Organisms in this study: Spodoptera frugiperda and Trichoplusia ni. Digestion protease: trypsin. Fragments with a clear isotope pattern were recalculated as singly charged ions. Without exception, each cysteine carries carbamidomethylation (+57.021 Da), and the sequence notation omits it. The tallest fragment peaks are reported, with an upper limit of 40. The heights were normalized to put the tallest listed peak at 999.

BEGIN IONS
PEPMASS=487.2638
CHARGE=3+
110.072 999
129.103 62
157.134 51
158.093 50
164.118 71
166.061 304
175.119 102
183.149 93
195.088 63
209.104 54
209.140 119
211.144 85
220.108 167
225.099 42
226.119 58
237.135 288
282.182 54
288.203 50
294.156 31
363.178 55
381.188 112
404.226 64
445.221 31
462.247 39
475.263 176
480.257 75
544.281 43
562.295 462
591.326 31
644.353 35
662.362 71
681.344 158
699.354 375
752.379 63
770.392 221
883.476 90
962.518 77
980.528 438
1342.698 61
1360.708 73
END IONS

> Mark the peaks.
175.119 [y1], 404.226 [y4], 475.263 [y5], 562.295 [y6], 699.354 [y7], 770.392 [y8], 883.476 [y9], 980.528 [y10], 1360.708 [y14], 237.135 [b2], 294.156 [b3], 381.188 [b4], 480.257 [b5], 158.093 [y1-NH3], 544.281 [y6-H2O], 681.344 [y7-H2O], 752.379 [y8-H2O], 962.518 [y10-H2O], 1342.698 [y14-H2O], 363.178 [b4-H2O], 462.247 [b5-H2O], 209.140 [a2], 183.149 [int. PL-CO], 195.088 [int. HG], 209.104 [int. AH], 211.144 [int. PL], 225.099 [int. HS], 282.182 [int. PLA], 110.072 [H immonium]

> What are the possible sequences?
1. VHGSVPLAHSAATGR (confident)

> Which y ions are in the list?
y1, y4, y5, y6, y7, y8, y9, y10 and y14.

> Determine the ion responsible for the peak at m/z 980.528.
For m/z 980.528, the assignment is y10: the last 10 residues (PLAHSAATGR), charge 1+.